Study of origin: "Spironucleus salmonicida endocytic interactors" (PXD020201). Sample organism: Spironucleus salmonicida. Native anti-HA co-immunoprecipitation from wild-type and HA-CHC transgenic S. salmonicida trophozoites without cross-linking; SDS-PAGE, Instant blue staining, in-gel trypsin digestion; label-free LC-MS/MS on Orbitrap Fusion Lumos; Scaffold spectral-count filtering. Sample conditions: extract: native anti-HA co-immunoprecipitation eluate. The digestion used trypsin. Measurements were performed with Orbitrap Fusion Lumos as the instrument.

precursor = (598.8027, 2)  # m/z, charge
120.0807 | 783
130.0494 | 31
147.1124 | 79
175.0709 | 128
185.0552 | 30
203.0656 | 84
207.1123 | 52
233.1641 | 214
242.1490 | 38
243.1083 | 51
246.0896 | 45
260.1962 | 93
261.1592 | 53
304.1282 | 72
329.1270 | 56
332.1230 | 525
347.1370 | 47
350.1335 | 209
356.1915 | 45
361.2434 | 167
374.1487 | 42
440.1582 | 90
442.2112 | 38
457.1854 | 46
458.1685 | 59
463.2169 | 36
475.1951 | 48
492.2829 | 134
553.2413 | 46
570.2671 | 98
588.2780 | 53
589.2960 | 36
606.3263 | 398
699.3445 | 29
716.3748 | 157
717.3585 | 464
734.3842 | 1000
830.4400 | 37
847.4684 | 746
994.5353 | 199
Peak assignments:
y1 +K: 147.1124
y2 +L: 260.1962
y3 +T: 361.2434
y4 +M: 492.2829
y5 +N: 606.3263
y6 +Q: 734.3842
y7 +I: 847.4684
y8 +F: 994.5353
b2 +DS: 203.0656
b3 +F: 350.1335
b4 +I: 463.2169
y5-NH3: 589.2960
y6-H2O: 716.3748
y6-NH3: 717.3585
y7-NH3: 830.4400
b2-H2O: 185.0552
b3-H2O: 332.1230
a2: 175.0709
int FI-CO: 233.1641
int IQ: 242.1490
int QN: 243.1083
int NM: 246.0896
int FI: 261.1592
int NMT-H2O: 329.1270
int NMT: 347.1370
int IQN: 356.1915
int QNM: 374.1487
int QNMT: 475.1951
imm. F: 120.0807
Possible peptides:
1) DSFIQNMTLK (99%)
Formula: C52H85N13O17S | Precursor mass error: +0.1 ppm | Explained intensity: 91% | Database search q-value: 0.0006 | From protein: Clathrin heavy chain (SS50377_14164, V6LQ88) | Order taken from the database: D1-S2